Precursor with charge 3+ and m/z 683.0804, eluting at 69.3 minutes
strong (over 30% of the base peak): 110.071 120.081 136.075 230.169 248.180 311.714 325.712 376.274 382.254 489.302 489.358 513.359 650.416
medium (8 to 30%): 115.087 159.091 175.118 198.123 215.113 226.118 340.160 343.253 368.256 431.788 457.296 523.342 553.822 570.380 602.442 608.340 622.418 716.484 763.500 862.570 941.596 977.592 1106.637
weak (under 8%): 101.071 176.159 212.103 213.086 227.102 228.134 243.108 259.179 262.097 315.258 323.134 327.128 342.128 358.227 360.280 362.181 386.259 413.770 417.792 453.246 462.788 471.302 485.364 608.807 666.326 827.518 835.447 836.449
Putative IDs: {"[TMT6plex]-LK[Acetyl]HLVDEPQNLIK[TMT6plex]": "90%"}
Modified residues: a TMT 6/10/11-plex tag on the N-terminus, acetylation on K2 and a TMT 6/10/11-plex tag on K13
Elemental formula: C88[13C]8H161N21[15N]2O25
Theoretical neutral mass: 2046.2243 Da
Precursor mass error: -2.4 ppm
Bond coverage: 11 of 12
Organism: Bos taurus
Observed mass: 2046.219 Da
Peak annotations: y(1) = 376.274; y(2) = 489.358; y(3) = 602.442; y(4) = 716.484; y(6) = 941.596; y(6)^2+ = 471.302; b(1) = 343.253; b(2) = 513.359; b(3) = 650.416; b(3)^2+ = 325.712; b(4) = 763.500; b(4)^2+ = 382.254; b(5) = 862.570; b(5)^2+ = 431.788; b(6) = 977.592; b(6)^2+ = 489.302; b(7) = 1106.637; b(7)^2+ = 553.822; y(5)-17 = 827.518; y(6)-17^2+ = 462.788; b(2)-18^2+ = 248.180; a(1) = 315.258; a(2) = 485.364; a(3) = 622.418; internal PQ-28 = 198.123; internal QN-28 = 215.113; internal PQ = 226.118; internal EP = 227.102; internal NL = 228.134; internal QN = 243.108; internal PQN = 340.160; internal DEP = 342.128; internal PQNL = 453.246; imm Q = 101.071; imm H = 110.071; tag ion = 230.169

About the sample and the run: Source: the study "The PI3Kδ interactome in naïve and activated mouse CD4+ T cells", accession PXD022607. Sample from Mus musculus. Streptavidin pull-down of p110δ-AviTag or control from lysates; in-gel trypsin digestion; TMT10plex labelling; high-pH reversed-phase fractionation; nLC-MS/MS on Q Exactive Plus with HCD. Sample conditions: material: CD4+ T cell blasts; extract: streptavidin affinity purification; mixed: p110δ-AviTag vs control pull-down, unstimulated vs TCR-stimulated. Digestion: trypsin. Measured on Q Exactive Plus (HCD).